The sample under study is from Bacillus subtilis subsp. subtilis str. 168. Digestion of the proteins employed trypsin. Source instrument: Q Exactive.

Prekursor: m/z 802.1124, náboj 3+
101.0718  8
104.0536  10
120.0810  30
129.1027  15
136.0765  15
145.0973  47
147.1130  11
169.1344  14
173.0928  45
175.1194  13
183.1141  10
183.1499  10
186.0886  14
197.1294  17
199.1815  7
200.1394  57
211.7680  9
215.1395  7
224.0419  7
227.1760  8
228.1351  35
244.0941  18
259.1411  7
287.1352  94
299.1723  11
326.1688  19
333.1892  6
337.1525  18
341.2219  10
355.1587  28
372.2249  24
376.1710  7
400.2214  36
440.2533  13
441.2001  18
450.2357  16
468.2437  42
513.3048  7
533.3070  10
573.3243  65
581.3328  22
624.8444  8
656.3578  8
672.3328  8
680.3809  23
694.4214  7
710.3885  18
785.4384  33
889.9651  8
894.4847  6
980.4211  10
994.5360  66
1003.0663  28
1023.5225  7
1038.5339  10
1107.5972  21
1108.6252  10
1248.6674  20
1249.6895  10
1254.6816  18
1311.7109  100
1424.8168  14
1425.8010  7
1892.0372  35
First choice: TANILLN[-17.0265]GSLIGFIGQVHPSLEK [favoured, 70%]
Measured neutral mass: 2403.315 Da
Assignments: 101.07 is imm. Q, 120.08 is imm. F, 129.10 is y1-H2O, 145.10 is a2, 147.11 is y1, 173.09 is b2, 186.09 is AN internal, 199.18 is IL-CO internal, 200.14 is NI-CO internal, 227.18 is IL internal, 228.14 is NI internal, 259.14 is a3, 287.14 is b3, 299.17 is ANI internal, 341.22 is NIL internal, 372.22 is a4, 400.22 is b4, 513.30 is b5, 573.32 is y5, 656.36 is y12++, 710.39 is y6, 889.97 is y17++, 994.54 is y9, 1003.07 is y19++, 1254.68 is y11, 1311.71 is y12, 1424.82 is y13, 1892.04 is y18